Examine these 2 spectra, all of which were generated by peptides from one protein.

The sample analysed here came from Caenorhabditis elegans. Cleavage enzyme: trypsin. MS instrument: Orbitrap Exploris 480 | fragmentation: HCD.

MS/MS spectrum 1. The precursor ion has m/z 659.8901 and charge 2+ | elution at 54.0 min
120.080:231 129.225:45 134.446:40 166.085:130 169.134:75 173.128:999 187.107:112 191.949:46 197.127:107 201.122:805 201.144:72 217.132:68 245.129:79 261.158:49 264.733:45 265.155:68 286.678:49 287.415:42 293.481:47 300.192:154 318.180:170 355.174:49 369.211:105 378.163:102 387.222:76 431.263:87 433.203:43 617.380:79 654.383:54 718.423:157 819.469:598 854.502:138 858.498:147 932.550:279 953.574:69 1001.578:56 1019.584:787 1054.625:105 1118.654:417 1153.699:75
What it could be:
1) SIVSLTTRPVVF: near certain, 99%
Annotated peaks: 173.128: a2, 201.122: b2, 1019.584: y9, 819.469: y7, 1118.654: y10, 932.550: y8, 120.080: immonium F, 718.423: y6, 300.192: b3, 858.498: b8, 166.085: y1, 187.107: internal-VS, 197.127: internal-PV, 1054.625: b10, 369.211: b4-H2O, 617.380: y5, 387.222: b4, 169.134: internal-PV-CO, 1153.699: b11, 265.155: y2, 1001.578: y9-H2O

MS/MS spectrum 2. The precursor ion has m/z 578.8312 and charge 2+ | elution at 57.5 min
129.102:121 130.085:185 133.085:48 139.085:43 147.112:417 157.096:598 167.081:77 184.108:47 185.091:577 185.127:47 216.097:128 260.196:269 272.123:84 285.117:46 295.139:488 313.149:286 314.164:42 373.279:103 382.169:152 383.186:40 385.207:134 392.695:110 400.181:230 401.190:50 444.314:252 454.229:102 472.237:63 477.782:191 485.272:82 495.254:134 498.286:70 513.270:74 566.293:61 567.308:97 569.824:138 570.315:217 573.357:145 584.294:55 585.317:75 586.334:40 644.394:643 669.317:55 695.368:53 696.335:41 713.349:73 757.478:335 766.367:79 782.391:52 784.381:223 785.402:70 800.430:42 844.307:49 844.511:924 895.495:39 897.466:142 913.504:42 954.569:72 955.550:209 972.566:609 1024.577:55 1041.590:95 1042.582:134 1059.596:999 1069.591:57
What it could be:
1) PSQSIAEALIK: near certain, 99%
Annotated peaks: 1059.596: y10, 844.511: y8, 644.394: y6, 972.566: y9, 157.096: a2, 185.091: b2, 295.139: b3-H2O, 147.112: y1, 757.478: y7, 313.149: b3, 260.196: y2, 444.314: y4, 400.181: b4, 784.381: b8, 570.315: prec-NH3++, 955.550: y9-NH3, 477.782: y9-H2O++, 130.085: y1-NH3, 382.169: b4-H2O, 573.357: y5, 897.466: b9, 569.824: prec-H2O++, 495.254: b5-H2O, 1042.582: y10-NH3, 385.207: internal-IAEA, 216.097: internal-SQ, 129.102: y1-H2O, 373.279: y3, 1041.590: y10-H2O, 272.123: internal-AEA, 485.272: a5, 766.367: b8-H2O, 167.081: b2-H2O, 513.270: b5, 713.349: b7, 566.293: b6-H2O, 584.294: b6, 185.127: internal-IA

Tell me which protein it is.
Vitellogenin-2 (vit-2, P05690).